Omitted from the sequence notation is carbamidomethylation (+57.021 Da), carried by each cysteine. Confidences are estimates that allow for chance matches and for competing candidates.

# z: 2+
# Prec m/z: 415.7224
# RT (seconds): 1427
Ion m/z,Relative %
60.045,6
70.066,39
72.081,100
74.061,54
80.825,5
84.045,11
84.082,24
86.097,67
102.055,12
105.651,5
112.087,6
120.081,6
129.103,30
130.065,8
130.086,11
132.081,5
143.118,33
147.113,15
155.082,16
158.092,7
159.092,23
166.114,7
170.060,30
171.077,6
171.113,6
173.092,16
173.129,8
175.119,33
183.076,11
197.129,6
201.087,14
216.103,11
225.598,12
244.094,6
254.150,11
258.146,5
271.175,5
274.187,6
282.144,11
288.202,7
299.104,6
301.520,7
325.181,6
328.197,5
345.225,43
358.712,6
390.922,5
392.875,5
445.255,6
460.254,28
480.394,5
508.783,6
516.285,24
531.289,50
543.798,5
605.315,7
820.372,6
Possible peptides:
1. EAVADGLR | near certain, 99%
Formula: C34H59N11O13
Error: +1.0 ppm
Share of listed intensity explained: 52%
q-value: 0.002
Species: Streptomyces peucetius
Neutral mass: 829.430 Da
Peaks accounted for:
ion	m/z
immonium V	72.081
immonium E-H2O	84.045
immonium L/I	86.097
a1+	102.055
immonium R-NH3	112.087
int AV-CO	143.118
y1-NH3+	158.092
int AV	171.113
a2+	173.092
y1+	175.119
b2-H2O+	183.076
b2+	201.087
int ADG	244.094
y2-NH3+	271.175
b3-H2O+	282.144
y2+	288.202
y3-NH3+	328.197
y3+	345.225
y4+	460.254
y5+	531.289

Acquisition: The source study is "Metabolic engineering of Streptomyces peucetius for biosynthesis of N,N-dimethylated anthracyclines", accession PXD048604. The sample was taken from Streptomyces peucetius subsp. caesius. The protease used was trypsin. The instrument was Q Exactive HF, and the fragmentation method was HCD.